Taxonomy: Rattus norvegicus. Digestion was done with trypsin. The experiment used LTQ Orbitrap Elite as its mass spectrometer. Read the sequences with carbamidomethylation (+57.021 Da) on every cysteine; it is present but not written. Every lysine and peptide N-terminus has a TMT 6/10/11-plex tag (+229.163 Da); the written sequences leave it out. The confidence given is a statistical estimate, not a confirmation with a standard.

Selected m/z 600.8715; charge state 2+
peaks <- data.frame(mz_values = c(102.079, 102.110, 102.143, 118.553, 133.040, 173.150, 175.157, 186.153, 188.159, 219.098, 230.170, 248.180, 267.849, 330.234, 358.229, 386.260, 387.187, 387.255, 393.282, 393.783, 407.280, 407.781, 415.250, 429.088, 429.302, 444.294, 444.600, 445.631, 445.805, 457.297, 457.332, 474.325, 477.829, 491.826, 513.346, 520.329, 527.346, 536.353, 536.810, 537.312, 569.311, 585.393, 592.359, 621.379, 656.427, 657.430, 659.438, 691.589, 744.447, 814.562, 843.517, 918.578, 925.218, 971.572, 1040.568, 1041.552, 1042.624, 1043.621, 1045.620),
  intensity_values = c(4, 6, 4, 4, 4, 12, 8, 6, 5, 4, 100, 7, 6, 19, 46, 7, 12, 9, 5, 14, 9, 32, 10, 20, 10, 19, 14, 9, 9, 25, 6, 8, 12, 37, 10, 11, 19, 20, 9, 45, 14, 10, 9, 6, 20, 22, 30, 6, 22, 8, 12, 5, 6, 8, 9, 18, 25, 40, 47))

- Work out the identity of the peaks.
  219.098 [y2 +AE], 387.187 [y4 +PA], 744.447 [y5 +K], 843.517 [y6 +V], 358.229 [b1 +Q], 457.297 [b2 +V], 814.562 [b3 +K], 491.826 [b5²⁺ +PA], 527.346 [b6²⁺ +A], 330.234 [a1], 429.302 [a2], 592.359 [prec-NH3²⁺], 230.170 [intact tag]

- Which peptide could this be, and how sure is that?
  QVKPAAE
Reliability: confident, 99%
Alternatives: none

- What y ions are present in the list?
  y2, y4, y5 and y6.

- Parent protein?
  Dynactin 3-like 1 (Dctn3l1, A0ABK0LUS4), residues 180 to 186 (not unique: other genes encoding it, 1).

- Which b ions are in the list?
  b1, b2, b3, b5 and b6.

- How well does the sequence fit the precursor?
  Calculation gives m/z 600.8713, hence an error of +0.4 ppm.